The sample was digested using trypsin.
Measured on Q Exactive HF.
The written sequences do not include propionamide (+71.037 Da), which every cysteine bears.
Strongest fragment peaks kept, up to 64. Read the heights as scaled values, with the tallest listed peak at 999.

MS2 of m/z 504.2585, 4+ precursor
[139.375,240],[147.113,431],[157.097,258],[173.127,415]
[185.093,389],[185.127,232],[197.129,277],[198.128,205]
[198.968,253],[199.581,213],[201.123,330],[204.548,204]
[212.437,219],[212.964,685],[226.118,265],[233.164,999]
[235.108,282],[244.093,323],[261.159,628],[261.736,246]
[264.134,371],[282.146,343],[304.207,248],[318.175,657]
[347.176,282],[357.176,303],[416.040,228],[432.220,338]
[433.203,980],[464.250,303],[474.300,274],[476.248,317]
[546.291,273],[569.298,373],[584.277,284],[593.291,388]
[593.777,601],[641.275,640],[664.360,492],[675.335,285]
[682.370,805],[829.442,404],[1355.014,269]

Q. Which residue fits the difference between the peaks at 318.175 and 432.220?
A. A difference of 114.045 is observed; it matches asparagine (N), residue mass 114.043.

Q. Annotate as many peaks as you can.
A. y1 = 147.113 | a2 = 157.097 | b2 = 185.093 | y2 = 261.159 | b3-H2O = 264.134 | b3 = 282.146 | y3 = 318.175 | int. ELN = 357.176 | y4 = 432.220 | b6 = 569.298 | y11-H2O++ = 584.277 | y11++ = 593.291 | int. PPSTEE = 641.275 | b7-H2O = 664.360 | b7 = 682.370 | b8 = 829.442

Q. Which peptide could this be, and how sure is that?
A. {"SPPSVTLFPPSTEELNGNK": "confident"}

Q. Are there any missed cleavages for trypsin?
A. There are none.

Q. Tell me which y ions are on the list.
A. y1, y2, y3, y4 and y11.

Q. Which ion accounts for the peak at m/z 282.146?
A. m/z 282.146 is due to b3, that is, the first 3 residues (SPP), charge 1+.

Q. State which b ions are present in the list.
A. b2, b3, b6, b7 and b8.